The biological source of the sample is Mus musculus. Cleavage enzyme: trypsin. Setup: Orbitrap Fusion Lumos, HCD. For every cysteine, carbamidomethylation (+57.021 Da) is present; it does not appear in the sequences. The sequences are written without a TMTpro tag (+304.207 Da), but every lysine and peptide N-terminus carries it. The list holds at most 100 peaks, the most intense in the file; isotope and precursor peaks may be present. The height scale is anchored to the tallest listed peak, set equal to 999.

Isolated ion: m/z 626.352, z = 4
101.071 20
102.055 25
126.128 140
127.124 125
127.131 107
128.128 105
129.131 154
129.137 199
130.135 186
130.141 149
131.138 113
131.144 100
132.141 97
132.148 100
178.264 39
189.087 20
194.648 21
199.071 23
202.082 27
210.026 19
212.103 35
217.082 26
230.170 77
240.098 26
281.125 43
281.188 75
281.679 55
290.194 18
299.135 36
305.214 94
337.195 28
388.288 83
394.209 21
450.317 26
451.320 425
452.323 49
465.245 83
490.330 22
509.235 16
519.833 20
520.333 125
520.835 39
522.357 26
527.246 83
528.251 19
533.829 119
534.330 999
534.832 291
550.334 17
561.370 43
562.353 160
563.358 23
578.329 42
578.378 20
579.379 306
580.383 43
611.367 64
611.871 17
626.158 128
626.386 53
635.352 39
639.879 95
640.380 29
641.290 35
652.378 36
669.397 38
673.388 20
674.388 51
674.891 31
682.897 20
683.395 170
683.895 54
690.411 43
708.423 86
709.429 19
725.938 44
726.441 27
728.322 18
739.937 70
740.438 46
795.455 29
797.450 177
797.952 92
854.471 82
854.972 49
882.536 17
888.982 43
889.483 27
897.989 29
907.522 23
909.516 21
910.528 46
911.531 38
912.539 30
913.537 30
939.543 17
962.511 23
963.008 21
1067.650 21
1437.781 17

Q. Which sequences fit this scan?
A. CIGKPGGSLDNSEQK
Reliability: secure
Other possibilities: none found

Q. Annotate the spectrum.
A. imm. Q 101.07, imm. E 102.06, reporter ion 126.13, reporter ion 127.12, reporter ion 127.13, reporter ion 128.13, reporter ion 129.13, reporter ion 129.14, reporter ion 130.14, reporter ion 130.14, reporter ion 131.14, reporter ion 131.14, reporter ion 132.14, reporter ion 132.15, int. SE-CO 189.09, int. SE-H2O 199.07, int. NS 202.08, int. PGG 212.10, int. SE 217.08, y2-NH3++ 281.68, y2++ 290.19, int. PGGS 299.14, whole tag 305.21, y1 451.32, y1 M+1 452.32, b1 465.25, int. GK 490.33, int. PGGSLD 527.25, int. PGGSLD M+1 528.25, b4++ 534.33, b4++ M+1 534.83, a2 550.33, y2-H2O 561.37, y2-NH3 562.35, y2-NH3 M+1 563.36, b2 578.33, y2 579.38, y2 M+1 580.38, b6++ 611.37, b6++ M+1 611.87, b3 635.35, b7++ 639.88, b7++ M+1 640.38, b8-H2O++ 674.39, b8-H2O++ M+1 674.89, b8++ 683.40, b8++ M+1 683.90, y3-H2O 690.41, y3 708.42, y3 M+1 709.43, b9++ 739.94, b9++ M+1 740.44, y4 795.46, b10++ 797.45, b10++ M+1 797.95, b11++ 854.47, b11++ M+1 854.97, b12-H2O++ 888.98, b12-H2O++ M+1 889.48, b12++ 897.99, b13++ 962.51, b13++ M+1 963.01, b4 1067.65

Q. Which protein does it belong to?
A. Mitochondrial import inner membrane translocase subunit Tim13 (Timm13, P62075), residues 50 to 64.

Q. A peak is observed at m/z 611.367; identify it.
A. The signal at m/z 611.367 is annotated b6++: the first 6 residues (CIGKPG), charge 2+.

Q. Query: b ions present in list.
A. b1, b2, b3, b4, b6, b7, b8, b9, b10, b11, b12 and b13.

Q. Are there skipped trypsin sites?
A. No site was missed.